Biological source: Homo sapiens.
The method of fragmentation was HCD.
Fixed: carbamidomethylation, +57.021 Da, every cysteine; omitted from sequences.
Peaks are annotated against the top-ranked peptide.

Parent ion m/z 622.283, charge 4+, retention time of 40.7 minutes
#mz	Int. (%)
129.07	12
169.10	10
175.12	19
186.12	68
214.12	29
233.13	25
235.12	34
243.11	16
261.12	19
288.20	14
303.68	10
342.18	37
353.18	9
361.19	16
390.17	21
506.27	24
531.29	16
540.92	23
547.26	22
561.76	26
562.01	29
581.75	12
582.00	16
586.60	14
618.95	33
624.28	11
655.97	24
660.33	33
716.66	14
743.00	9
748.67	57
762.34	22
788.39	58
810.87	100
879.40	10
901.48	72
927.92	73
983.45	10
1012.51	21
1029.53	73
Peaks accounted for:
b2	129.07
y1	175.12
b3	243.11
y4++	303.68
y5++	361.19
int(PYE)	390.17
y13+++	540.92
y8++	547.26
y18++++	561.76
y18++++ 13C	562.01
y14+++	586.60
y15+++	618.95
int(PYEPH)	624.28
y18+++	748.67
y12++	762.34
y13++	810.87
y14++	879.40
y15++	927.92
y16-H2O++	983.45
Assignment: AGNPYEPHPSEVDQEDDQFRR
ID confidence: firm
Runners-up: n/a
PTMs: none
Elemental formula: C105H152N32O39
Intensity explained: 46%
Cleavages seen: 10 of 20